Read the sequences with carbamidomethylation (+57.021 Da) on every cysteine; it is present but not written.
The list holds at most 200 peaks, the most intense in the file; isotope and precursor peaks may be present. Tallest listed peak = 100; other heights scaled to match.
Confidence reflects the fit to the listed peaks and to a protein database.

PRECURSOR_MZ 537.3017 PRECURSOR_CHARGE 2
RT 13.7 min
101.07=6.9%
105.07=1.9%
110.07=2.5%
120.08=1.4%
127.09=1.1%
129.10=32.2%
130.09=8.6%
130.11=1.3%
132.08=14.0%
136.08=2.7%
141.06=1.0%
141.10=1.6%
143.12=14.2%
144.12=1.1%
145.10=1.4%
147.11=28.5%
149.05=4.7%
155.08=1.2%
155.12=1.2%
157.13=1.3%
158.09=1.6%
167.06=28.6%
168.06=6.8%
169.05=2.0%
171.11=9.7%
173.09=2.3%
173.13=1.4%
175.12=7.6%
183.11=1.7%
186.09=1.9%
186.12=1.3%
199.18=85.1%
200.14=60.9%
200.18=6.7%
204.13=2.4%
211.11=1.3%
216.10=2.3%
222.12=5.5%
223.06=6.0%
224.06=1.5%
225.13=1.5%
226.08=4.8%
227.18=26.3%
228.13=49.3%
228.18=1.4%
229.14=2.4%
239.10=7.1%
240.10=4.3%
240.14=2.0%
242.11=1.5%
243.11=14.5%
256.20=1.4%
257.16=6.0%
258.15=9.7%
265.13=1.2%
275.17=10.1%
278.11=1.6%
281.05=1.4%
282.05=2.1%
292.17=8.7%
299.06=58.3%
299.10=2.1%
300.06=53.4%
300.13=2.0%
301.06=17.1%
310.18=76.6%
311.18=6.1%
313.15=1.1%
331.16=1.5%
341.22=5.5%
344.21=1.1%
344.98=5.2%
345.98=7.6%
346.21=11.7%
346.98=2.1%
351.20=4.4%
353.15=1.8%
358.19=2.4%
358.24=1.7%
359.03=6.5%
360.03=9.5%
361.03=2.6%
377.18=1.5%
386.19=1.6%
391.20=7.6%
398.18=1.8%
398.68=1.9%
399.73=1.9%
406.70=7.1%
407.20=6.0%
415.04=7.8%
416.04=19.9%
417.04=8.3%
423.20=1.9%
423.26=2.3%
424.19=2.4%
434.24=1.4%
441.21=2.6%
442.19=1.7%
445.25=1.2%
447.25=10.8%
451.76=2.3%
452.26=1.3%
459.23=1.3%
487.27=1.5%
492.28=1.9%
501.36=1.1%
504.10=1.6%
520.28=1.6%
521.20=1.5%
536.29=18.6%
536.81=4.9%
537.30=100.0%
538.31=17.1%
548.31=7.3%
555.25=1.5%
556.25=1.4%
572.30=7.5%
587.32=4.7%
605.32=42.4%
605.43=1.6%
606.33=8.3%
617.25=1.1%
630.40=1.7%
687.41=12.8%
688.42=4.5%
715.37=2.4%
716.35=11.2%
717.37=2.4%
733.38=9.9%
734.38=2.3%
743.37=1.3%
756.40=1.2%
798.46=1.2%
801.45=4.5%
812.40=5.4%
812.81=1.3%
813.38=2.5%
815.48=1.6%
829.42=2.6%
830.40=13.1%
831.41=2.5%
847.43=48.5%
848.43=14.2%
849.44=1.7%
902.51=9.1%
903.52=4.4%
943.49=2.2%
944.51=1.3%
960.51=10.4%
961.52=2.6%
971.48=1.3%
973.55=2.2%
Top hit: LLNQGTTAQK
Probability correct: 0.99
PTMs: none
Molecular formula: C45H80N14O16
Monoisotopic mass: 1072.5877 Da
Mass error: +1.1 ppm
Protein: Peroxisomal acyl-coenzyme A oxidase 1 (ACOX1, Q15067)
Observed mass: 1072.589 Da
Residues the ladder does not order: none
Fragment annotation: 537.30 is precursor(2+), 199.18 is a2, 847.43 is y8, 605.32 is y6, 129.10 is y1-H2O, 147.11 is y1, 227.18 is b2, 848.43 is y8 13C, 830.40 is y8-NH3, 346.21 is y3, 716.35 is y7-NH3, 447.25 is y4, 960.51 is y9, 275.17 is y2, 733.38 is y7, 258.15 is y2-NH3, 130.09 is y1-NH3, 606.33 is y6 13C, 548.31 is y5, 101.07 is immonium Q, 200.18 is a2 13C, 257.16 is y2-H2O, 341.22 is b3, 587.32 is y6-H2O, 961.52 is y9 13C, 829.42 is y8-H2O, 715.37 is y7-H2O, 358.19 is y7-H2O(2+), 734.38 is y7 13C, 943.49 is y9-NH3, 300.13 is int(NQG), 331.16 is int(GTTA), 130.11 is y1-H2O 13C

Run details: The sample was taken from Homo sapiens. Conditions of this sample: material: liver tissue; method: LC-MS/MS, Q Exactive HF. Fragmentation = HCD.